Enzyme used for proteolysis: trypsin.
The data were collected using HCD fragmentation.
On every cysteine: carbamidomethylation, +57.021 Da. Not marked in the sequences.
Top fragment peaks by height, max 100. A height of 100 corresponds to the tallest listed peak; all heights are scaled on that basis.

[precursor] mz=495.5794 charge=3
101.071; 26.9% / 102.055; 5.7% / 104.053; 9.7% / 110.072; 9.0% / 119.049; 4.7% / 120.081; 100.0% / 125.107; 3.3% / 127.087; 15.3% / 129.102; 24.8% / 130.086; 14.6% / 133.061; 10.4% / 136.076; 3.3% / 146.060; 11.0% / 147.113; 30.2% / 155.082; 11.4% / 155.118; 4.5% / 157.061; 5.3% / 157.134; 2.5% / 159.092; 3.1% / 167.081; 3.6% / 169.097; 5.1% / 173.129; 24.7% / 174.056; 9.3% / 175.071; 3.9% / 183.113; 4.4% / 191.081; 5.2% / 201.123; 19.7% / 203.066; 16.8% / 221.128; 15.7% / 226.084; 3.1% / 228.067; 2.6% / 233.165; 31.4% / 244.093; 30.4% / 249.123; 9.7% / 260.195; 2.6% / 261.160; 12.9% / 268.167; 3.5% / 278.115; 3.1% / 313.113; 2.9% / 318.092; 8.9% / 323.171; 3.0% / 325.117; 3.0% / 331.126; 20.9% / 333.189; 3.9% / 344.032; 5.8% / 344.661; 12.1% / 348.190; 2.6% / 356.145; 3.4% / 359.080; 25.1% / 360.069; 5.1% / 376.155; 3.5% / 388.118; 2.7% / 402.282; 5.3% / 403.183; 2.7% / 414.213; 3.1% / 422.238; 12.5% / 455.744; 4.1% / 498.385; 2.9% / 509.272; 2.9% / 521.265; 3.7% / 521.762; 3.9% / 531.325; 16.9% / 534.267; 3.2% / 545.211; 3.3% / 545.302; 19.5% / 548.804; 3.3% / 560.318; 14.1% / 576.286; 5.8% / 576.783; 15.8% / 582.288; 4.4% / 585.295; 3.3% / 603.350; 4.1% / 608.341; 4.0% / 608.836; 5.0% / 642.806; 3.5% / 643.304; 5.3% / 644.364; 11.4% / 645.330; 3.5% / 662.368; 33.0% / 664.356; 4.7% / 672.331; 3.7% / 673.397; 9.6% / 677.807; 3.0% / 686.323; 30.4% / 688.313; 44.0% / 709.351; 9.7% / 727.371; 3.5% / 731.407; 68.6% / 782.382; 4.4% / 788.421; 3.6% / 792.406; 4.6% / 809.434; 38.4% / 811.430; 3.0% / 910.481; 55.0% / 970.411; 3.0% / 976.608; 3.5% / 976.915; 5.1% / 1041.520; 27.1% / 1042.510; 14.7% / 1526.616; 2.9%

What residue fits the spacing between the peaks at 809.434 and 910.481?
The residue matching the gap of 101.047 is threonine (T), residue mass 101.048.

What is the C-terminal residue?
Lysine (K).

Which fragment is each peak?
147.113,y1 +K
402.282,y3 +RV
531.325,y4 +E
662.368,y5 +M
809.434,y6 +F
910.481,y7 +T
455.744,y7++
1041.520,y8 +M
521.265,y8++
585.295,y9++ +Q
642.806,y10++ +D
686.323,y11++ +S
201.123,b2 +LS
129.102,y1-H2O
130.086,y1-NH3
323.171,y5-NH3++
792.406,y6-NH3
576.286,y9-H2O++
576.783,y9-NH3++
677.807,y11-NH3++
183.113,b2-H2O
173.129,a2
175.071,internal SD-CO
203.066,internal SD
221.128,internal TF-CO
244.093,internal DQ
249.123,internal TF
313.113,internal SDQ-H2O
331.126,internal SDQ
101.071,Imm-Q
102.055,Imm-E
104.053,Imm-M
120.081,Imm-F
643.304,y10++ iso1

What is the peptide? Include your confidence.
1) LSDQMTFMERVK, very strong, 99%

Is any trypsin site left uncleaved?
1, after R10.